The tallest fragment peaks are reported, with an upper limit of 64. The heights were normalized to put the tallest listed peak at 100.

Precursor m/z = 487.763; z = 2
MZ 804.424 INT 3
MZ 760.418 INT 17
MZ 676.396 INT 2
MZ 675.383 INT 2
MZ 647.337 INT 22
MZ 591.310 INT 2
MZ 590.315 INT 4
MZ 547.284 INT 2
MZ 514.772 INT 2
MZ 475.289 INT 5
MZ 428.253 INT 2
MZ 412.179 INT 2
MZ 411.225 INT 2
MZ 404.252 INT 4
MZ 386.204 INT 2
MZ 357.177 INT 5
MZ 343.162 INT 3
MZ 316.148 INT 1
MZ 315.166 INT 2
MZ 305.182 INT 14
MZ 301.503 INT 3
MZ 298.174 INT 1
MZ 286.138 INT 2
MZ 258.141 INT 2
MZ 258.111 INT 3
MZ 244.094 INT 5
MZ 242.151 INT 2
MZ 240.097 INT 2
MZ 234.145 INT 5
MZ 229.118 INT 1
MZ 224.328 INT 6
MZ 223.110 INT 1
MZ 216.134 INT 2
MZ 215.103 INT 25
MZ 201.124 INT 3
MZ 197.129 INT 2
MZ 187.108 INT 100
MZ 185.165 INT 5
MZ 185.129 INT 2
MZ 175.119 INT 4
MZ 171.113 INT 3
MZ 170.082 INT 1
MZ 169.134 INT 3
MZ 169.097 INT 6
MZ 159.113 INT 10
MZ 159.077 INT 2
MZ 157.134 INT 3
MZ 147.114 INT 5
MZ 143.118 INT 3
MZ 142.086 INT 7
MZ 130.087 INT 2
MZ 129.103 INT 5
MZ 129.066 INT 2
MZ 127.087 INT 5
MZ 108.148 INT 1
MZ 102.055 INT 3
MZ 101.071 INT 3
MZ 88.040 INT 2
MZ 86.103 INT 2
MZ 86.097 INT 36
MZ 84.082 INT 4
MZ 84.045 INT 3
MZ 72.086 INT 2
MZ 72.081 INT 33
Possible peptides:
  DVLGDAVASK (very high, 99%)
Modified residues: none
Formula: C41H71N11O16
Monoisotopic mass: 973.5080 Da
Matched intensity: 74%
Bonds covered: 8 of 9
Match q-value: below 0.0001
From protein: SalK (OGH68_14355, A0ABY6I6C0)
Position in protein: 113-122
Organism: Streptomyces peucetius
Order taken from the database: D1-V2
Annotated peaks: 147.114: y_1 | 234.145: y_2 | 305.182: y_3 | 404.252: y_4 | 475.289: y_5 | 590.315: y_6 | 647.337: y_7 | 760.418: y_8 | 215.103: b_2 | 129.103: y_1-H2O | 130.087: y_1-NH3 | 216.134: y_2-H2O | 315.166: y_7-H2O^2 | 88.040: a_1 | 187.108: a_2 | 143.118: internal LG-CO | 159.077: internal AS | 171.113: internal LG | 242.151: internal AVA | 244.094: internal GDA | 286.138: internal LGD | 343.162: internal GDAV | 357.177: internal LGDA | 72.081: imm(V) | 84.082: imm(K-NH3) | 86.097: imm(L/I)

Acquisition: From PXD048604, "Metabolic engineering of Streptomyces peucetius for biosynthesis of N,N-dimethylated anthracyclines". Organism(s): Streptomyces peucetius subsp. caesius. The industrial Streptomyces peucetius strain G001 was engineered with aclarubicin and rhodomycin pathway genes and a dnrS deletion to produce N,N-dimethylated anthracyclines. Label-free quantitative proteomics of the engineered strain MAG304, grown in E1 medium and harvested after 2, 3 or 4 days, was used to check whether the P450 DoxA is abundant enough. The protease used was trypsin. Instrument used: Q Exactive HF. Fragmentation used: HCD.